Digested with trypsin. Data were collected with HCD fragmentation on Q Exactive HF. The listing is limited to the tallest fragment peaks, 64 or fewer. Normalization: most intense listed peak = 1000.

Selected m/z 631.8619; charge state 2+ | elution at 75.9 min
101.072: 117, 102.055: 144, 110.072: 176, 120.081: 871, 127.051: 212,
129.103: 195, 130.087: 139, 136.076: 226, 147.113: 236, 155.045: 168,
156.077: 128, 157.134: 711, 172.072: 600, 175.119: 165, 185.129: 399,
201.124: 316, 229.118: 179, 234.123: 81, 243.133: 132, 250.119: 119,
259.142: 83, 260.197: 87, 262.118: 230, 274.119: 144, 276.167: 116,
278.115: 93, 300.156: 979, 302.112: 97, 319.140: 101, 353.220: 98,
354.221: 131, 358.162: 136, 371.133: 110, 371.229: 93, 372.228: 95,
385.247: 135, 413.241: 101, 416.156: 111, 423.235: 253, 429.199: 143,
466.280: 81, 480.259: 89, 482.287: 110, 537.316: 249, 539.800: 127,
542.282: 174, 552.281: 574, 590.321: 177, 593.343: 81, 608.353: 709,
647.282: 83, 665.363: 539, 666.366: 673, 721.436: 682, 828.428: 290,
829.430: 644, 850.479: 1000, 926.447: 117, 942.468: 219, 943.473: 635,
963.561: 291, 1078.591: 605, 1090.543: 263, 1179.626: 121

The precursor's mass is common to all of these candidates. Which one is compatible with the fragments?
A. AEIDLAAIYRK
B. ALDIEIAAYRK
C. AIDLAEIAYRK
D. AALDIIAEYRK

The answer is ALDIEIAAYRK, option B. The matched b and y ions number 5 for A, 14 for B, 11 for C and 3 for D.

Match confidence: 0.99
Peak assignments: 102.06 is imm(E), 129.10 is y(1)-H2O+, 130.09 is y(1)-NH3+, 136.08 is imm(Y), 147.11 is y(1)+, 157.13 is a(2)+, 185.13 is b(2)+, 300.16 is b(3)+, 358.16 is int DIE, 385.25 is a(4)+, 413.24 is b(4)+, 466.28 is y(3)+, 482.29 is y(8)++, 537.32 is y(4)+, 539.80 is y(9)++, 542.28 is b(5)+, 608.35 is y(5)+, 721.44 is y(6)+, 850.48 is y(7)+, 963.56 is y(8)+, 1078.59 is y(9)+